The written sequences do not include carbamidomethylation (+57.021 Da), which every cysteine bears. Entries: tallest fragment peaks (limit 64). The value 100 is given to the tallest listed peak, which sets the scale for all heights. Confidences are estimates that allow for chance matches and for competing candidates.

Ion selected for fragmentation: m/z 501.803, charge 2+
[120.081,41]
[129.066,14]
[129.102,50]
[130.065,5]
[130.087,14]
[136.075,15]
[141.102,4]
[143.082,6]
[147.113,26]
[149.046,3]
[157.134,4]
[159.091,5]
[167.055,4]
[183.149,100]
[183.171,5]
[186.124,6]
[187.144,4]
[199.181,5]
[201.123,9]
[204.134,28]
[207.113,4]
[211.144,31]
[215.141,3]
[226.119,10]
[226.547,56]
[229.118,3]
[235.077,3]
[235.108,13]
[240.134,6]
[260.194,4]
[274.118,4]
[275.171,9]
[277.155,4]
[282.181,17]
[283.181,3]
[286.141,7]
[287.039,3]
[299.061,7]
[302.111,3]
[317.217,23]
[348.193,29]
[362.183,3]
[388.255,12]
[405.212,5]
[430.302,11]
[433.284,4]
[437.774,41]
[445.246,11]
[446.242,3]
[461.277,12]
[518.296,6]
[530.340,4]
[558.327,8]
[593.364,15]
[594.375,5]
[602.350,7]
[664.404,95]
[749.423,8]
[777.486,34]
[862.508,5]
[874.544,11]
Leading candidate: GAPIAYLLGK
How sure: very high
Modifications: none
Chemical formula: C48H79N11O12
Theoretical neutral mass: 1001.5910 Da
Matched intensity: 53%
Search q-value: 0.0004
Species: Fervidobacterium changbaicum
Neutral mass: 1001.591 Da
Residues whose order the peaks leave open: G1-A2
Peak labels:
b2: 129.066
y1-H2O: 129.102
y1-NH3: 130.087
imm Y: 136.075
y1: 147.113
y2-H2O: 186.124
y2: 204.134
b3: 226.119
int API: 282.181
y3: 317.217
int IAY: 348.193
y4: 430.302
y8^2: 437.774
int PIAY: 445.246
int IAYL: 461.277
int PIAYL: 558.327
y5: 593.364
y6: 664.404
y7: 777.486
y8: 874.544

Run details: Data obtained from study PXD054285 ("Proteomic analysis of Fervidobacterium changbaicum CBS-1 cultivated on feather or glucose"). The biological source of the sample is Fervidobacterium changbaicum. Bead-beating protein extraction, short SDS-PAGE migration, single band excision, cysteine alkylation, trypsin digestion; Exploris 480 data-dependent acquisition, label-free spectral counting. The sample: strain: CBS-1; genome: CP026721. The digesting enzyme was trypsin. The instrument in this experiment was Orbitrap Exploris 480.